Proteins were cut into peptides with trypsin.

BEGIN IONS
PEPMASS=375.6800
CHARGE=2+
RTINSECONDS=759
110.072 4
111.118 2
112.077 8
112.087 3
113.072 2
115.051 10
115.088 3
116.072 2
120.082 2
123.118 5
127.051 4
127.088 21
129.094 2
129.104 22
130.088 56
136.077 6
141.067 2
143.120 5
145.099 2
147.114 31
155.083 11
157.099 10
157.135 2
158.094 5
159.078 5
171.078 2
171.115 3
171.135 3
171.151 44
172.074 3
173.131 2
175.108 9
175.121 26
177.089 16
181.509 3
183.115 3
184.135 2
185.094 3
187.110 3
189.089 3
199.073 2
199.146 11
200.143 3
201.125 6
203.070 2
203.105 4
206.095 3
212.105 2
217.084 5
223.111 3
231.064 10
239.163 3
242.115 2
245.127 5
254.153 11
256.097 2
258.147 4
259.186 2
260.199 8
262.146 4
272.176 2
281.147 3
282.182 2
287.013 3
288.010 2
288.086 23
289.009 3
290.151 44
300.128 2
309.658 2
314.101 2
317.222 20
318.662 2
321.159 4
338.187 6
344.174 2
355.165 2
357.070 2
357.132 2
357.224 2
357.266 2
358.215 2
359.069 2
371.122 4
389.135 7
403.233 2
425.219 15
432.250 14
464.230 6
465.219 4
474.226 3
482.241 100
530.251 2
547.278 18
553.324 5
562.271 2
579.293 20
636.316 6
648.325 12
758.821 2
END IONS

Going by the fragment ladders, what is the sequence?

From precursor m/z 375.6800 and charge 2+, the neutral mass comes to 749.345 Da.

Beginning at water plus a proton (19.018), read the y ions from the C-terminus:
y1 175.121: +156.103 = R
y2 338.187: +163.066 = Y
y3 425.219: +87.032 = S
y4 482.241: +57.022 = G
y5 579.293: +97.052 = P
y6 636.316: +57.023 = G
From the last y ion up to MH+: 114.04 = maybe N, or G + G

The b series is read from the N-terminus and starts from a proton (1.007):
b(n) 115.051: +114.044 = maybe N, or G + G
b(n) 172.074: +57.023 = G

Partial sequence: <114.044>GPGSYR.

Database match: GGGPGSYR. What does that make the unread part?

GG weighs 114.043, for the gap of 114.044.
Calculated mass 749.346 Da; observed 749.345 Da.

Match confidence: 99%
Assigned peaks: 482.241 [y4]; 290.151 [y5 2+]; 175.121 [y1]; 579.293 [y5]; 425.219 [y3]; 115.051 [b2]; 136.077 [imm(Y)]; 338.187 [y2]; 464.230 [y4-H2O]; 636.316 [y6]; 158.094 [y1-NH3]; 465.219 [y4-NH3]; 321.159 [y2-NH3]; 281.147 [y5-H2O 2+]; 172.074 [b3]; 112.087 [imm(R-NH3)]; 309.658 [y6-H2O 2+]; 242.115 [PGS internal]; 212.105 [GGP internal]; 318.662 [y6 2+]; 562.271 [y5-NH3]